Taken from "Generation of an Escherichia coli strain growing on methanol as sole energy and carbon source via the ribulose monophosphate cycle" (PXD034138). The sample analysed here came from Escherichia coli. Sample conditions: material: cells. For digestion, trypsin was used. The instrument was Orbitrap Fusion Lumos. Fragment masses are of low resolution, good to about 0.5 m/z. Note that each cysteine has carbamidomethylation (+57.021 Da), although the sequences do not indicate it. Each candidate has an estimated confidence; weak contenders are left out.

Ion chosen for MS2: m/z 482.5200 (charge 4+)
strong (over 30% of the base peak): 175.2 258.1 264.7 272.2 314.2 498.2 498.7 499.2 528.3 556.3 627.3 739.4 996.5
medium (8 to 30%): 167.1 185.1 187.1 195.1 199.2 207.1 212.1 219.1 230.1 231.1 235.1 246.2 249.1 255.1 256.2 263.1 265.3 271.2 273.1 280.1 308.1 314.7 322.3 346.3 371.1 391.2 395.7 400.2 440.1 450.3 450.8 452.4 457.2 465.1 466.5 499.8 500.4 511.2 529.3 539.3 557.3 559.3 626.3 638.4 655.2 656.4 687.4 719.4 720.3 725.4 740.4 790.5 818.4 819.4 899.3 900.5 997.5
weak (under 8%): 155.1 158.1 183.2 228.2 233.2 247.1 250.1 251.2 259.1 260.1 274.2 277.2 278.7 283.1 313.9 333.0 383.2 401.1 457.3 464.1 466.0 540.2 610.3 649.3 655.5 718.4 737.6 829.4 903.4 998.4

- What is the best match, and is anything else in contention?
  KRDGVVYLPCIKPEPR
How sure: 0.99
Not ruled out: none in contention

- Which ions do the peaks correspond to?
  175.2 = y1, 272.2 = y2, 498.2 = y4, 626.3 = y5, 739.4 = y6, 450.3 = y7²⁺, 996.5 = y8, 498.7 = y8²⁺, 400.2 = b3, 457.3 = b4, 556.3 = b5, 278.7 = b5²⁺, 655.5 = b6, 818.4 = b7, 466.5 = b8²⁺, 158.1 = y1-NH3, 255.1 = y2-NH3, 528.3 = a5, 557.3 = b5+i, 819.4 = b7+i, 997.5 = y8+i

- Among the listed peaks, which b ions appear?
  b3, b4, b5, b6, b7 and b8.

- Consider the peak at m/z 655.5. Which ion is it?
  The peak at m/z 655.5 is the ion b6, which here means the first 6 residues (KRDGVV), charge 1+.

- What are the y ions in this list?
  y1, y2, y4, y5, y6, y7 and y8.